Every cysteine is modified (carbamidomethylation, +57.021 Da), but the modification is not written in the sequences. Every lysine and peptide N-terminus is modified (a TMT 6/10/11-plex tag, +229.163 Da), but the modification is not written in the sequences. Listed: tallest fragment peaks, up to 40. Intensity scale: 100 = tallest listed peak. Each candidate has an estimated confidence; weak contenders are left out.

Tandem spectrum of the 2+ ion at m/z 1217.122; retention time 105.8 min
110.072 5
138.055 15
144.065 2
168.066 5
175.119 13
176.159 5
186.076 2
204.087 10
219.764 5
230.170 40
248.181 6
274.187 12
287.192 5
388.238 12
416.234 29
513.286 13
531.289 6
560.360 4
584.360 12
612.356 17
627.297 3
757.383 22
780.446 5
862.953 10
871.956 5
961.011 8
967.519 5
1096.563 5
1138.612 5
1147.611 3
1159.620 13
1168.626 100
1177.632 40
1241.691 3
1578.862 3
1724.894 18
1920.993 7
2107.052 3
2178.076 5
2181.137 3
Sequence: GEPVPAWEGKS(ph)PEQEVR
Assignment confidence: 0.99
Lower-ranked matches: none
Modifications: phosphorylation on S11; Elemental formula: C99[13C]8H168N25[15N]2O35P; Calculated monoisotopic mass: 2432.2143 Da; Protein match: Microtubule-associated protein 1A (Map1a, Q9QYR6); Taxon: Mus musculus; Precursor neutral mass: 2432.229 Da
Identified fragments: 175.119 -> y1, 230.170 -> tag ion, 274.187 -> y2, 287.192 -> b1, 388.238 -> a2, 416.234 -> b2, 513.286 -> b3, 531.289 -> y4, 584.360 -> a4, 612.356 -> b4, 757.383 -> y6, 780.446 -> b6, 1578.862 -> b11-H3PO4

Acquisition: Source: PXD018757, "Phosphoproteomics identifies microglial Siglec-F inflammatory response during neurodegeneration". organism=Mus musculus. enzyme=trypsin. Peptides were fragmented with HCD.